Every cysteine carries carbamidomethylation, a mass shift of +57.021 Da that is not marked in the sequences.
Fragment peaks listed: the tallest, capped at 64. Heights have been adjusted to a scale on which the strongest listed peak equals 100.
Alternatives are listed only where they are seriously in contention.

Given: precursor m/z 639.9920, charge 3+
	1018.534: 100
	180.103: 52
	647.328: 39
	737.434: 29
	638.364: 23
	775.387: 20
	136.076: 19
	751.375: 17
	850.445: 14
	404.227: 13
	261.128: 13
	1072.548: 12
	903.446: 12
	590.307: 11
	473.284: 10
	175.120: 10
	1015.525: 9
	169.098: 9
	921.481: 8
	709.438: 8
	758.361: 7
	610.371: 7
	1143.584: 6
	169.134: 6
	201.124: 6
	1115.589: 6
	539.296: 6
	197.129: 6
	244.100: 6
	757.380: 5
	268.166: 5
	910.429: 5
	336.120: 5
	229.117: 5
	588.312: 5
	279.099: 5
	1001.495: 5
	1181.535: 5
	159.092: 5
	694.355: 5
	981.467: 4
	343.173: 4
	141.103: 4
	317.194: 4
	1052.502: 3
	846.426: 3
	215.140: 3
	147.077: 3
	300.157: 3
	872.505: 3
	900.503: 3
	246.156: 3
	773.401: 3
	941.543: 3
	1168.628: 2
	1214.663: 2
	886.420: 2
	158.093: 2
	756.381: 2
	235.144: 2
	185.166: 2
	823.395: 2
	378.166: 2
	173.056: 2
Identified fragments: 175.120 = y(1) +R, 246.156 = y(2) +A, 317.194 = y(3) +A, 404.227 = y(4) +S, 590.307 = y(5) +W, 647.328 = y(6) +G, 775.387 = y(7) +Q, 846.426 = y(8) +A, 903.446 = y(9) +G, 1181.535 = y(11) +YD, 343.173 = b(3) +ADR, 539.296 = b(5) +PV, 638.364 = b(6) +V, 737.434 = b(7) +V, 900.503 = b(8) +Y, 1015.525 = b(9) +D, 1072.548 = b(10) +G, 1143.584 = b(11) +A, 158.093 = y(1)-NH3, 757.380 = y(7)-H2O, 758.361 = y(7)-NH3, 886.420 = y(9)-NH3, 610.371 = a(6), 709.438 = a(7), 872.505 = a(8), 1115.589 = a(11), 169.134 = internal PV-CO, 173.056 = internal DG, 197.129 = internal PV, 279.099 = internal YD, 336.120 = internal YDG, 378.166 = internal VYD, 136.076 = Y immonium, 159.092 = W immonium
What it could be:
* ADRPVVVYDGAQGWSAAR [0.99]
Molecular formula: C84H128N26O26; Theoretical neutral mass: 1916.9493 Da; Precursor mass error: +2.5 ppm; Explained intensity: 50%; Bonds covered: 14 of 17; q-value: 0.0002; Source protein: 3-mercaptopyruvate sulfurtransferase (sseA, A0ABY3YWZ4); Location: 84-101; Taxon: Streptomyces rimosus; Stretches of unproven order: A1-R3, P4-V5

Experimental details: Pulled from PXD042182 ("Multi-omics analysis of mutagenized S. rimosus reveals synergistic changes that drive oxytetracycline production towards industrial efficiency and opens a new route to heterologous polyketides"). Taxonomy: Streptomyces rimosus subsp. rimosus. Sample conditions: material: cells. The digest was prepared with trypsin. MS used: Q Exactive HF. Where isotope peaks gave a fragment's charge, it was converted to its singly charged m/z.